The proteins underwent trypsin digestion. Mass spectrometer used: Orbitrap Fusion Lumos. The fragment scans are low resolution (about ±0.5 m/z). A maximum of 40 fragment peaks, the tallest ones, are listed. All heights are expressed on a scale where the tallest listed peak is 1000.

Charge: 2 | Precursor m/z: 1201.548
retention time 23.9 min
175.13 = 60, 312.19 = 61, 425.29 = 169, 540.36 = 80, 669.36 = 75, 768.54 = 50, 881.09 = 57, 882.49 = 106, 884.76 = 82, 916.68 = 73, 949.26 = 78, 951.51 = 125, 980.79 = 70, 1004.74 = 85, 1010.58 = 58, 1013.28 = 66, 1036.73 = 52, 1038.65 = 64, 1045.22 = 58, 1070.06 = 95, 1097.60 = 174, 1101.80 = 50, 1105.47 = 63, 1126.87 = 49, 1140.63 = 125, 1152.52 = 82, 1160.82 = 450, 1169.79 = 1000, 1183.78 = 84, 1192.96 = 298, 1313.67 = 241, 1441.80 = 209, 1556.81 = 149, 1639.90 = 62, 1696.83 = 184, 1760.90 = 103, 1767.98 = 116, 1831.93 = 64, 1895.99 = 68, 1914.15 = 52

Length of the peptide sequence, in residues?
It has 21 residues.

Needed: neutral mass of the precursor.
Subtract 1.00728 from the m/z and multiply the result by 2: 2401.081 Da.

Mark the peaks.
1313.67 (y(11)) | 1441.80 (y(12)) | 1097.60 (y(9)) | 425.29 (y(3) or b(4)-17) | 1556.81 (y(13)) | 882.49 (y(7)) | 1760.90 (y(15)) | 540.36 (y(4)) | 669.36 (y(5)) | 916.68 (y(16)^2) | 1831.93 (y(16)) | 312.19 (y(2)) | 175.13 (y(1)) | 1010.58 (y(8)) | 1045.22 (y(18)^2) | 881.09 (y(15)^2) | 768.54 (y(6)) | 1101.80 (y(19)^2)

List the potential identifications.
EALQEAGM[+15.9949]DKDTSQNVEDIHR
Probability: 99%

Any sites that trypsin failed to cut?
1 in total, after K10.

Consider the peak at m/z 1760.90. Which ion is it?
m/z 1760.90 is labelled y(15), which refers to the last 15 residues (GMDKDTSQNVEDIHR), charge 1+.